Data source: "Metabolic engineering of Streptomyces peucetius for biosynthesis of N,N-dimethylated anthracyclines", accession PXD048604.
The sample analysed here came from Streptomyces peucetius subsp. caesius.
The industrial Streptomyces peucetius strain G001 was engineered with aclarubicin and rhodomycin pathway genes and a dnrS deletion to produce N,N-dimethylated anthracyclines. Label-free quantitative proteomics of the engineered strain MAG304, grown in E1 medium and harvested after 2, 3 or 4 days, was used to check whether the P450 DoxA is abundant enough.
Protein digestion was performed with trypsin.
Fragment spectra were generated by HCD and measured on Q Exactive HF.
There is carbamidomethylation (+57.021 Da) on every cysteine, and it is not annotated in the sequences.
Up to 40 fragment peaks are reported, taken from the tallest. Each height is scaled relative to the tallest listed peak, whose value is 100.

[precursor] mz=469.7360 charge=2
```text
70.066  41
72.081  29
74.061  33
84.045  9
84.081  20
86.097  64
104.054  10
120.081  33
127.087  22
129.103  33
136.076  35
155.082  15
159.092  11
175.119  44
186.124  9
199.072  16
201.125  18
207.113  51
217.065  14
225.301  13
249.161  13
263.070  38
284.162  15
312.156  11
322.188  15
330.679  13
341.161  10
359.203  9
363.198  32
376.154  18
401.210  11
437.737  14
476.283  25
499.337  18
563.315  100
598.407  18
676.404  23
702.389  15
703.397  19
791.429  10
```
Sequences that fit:
  M(ox)DLSLSTR	high, 99%
Modifications: oxidation on M1; Theoretical neutral mass: 937.4539 Da; Mass error: +3.8 ppm; Explained intensity: 46%; Source protein: Anti-sigma factor antagonist (OGH68_20160, A0ABY6ICG2); Taxon: Streptomyces peucetius; Neutral mass: 937.457 Da; Stretches of unproven order: S6-T7
Ion assignments: {"74.061": "imm. T", "86.097": "imm. L/I", "104.054": "imm. M", "175.119": "y1", "199.072": "b2-CH4SO", "263.070": "b2", "312.156": "b3-CH4SO", "363.198": "y3", "376.154": "b3", "437.737": "prec-CH4SO^2", "476.283": "y4", "563.315": "y5", "676.404": "y6", "791.429": "y7"}